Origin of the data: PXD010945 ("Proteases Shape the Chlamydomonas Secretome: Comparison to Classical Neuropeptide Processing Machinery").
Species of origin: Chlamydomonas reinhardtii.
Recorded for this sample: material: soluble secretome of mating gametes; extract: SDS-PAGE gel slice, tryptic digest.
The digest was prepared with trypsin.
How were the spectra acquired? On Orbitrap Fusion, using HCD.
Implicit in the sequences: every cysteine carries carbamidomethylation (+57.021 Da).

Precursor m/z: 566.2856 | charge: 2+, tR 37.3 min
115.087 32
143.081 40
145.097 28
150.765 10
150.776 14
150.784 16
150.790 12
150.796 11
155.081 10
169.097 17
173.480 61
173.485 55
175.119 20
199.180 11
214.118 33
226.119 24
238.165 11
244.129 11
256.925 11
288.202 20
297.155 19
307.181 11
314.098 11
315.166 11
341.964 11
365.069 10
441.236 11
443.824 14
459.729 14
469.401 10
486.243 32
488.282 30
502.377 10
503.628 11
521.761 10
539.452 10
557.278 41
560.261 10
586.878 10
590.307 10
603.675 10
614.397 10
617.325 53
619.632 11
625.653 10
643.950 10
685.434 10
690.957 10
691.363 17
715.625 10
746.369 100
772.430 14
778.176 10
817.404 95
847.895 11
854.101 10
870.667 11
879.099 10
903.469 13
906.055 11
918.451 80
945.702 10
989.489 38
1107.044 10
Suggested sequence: AAATAEEAELR (99%)
Mods: none
Calculated mass: 1130.5568 Da
Explained intensity: 53%
Cleavages seen: 8 of 10
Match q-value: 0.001
Source protein: acetylglutamate kinase (CHLRE_01g015000v5, A8HPI1)
Protein positions: 45-55
Organism: Chlamydomonas reinhardtii
Precursor neutral mass: 1130.557 Da
Termini: one end was not made by the enzyme
Order not shown by the fragments: A8-E9
What each peak is: 115.09 [a2], 143.08 [b2], 175.12 [y1], 214.12 [b3], 226.12 [int(AAT-H2O)], 244.13 [int(AAT)], 288.20 [y2], 297.16 [b4-H2O], 315.17 [b4], 459.73 [y8 2+], 486.24 [y9-H2O 2+], 488.28 [y4], 521.76 [y10-H2O 2+], 557.28 [parent-H2O 2+], 617.33 [y5], 746.37 [y6], 817.40 [y7], 918.45 [y8], 989.49 [y9]